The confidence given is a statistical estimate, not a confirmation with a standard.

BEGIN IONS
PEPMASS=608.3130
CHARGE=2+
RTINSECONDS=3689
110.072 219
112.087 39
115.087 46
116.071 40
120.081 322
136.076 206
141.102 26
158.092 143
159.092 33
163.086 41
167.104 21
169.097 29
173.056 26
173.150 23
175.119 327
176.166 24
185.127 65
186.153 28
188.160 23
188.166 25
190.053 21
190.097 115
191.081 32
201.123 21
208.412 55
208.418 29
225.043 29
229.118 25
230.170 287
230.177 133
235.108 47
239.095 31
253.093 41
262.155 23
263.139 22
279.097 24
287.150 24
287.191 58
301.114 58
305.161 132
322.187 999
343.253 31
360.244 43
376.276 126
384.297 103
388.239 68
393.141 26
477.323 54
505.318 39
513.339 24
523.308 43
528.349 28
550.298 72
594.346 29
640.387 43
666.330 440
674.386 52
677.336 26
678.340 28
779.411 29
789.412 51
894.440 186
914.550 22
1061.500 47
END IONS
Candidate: (tmt)-GTYDLDFR
P(correct): 0.99
Elemental formula: C52[13C]4H83N12[15N]O17
Monoisotopic mass: 1214.6134 Da
Error: -1.6 ppm
Explained intensity: 63%
Backbone bonds with an ion: 6 of 7
Source protein: RNA-binding protein 6 (RBM6, P78332)
Protein positions: 179-186
Measured neutral mass: 1214.611 Da
Residues the ladder does not order: Y3-D4
Peak assignments:
mz,ion
322.187,y2
666.330,b4
175.119,y1
120.081,imm. F
230.170,tag ion
136.076,imm. Y
894.440,b6
158.092,y1-NH3
305.161,y2-NH3
550.298,y4
388.239,b2
287.191,b1
360.244,a2
523.308,a3
112.087,imm. R-NH3
779.411,b5
229.118,internal-DL
279.097,internal-YD
201.123,internal-DL-CO

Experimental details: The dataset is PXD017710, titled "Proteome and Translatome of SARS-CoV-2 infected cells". The material is from Homo sapiens. The sample: run type: fraction series; material: cells; fraction: 2. Protease used: trypsin. Instrument and fragmentation method: Q Exactive HF, HCD.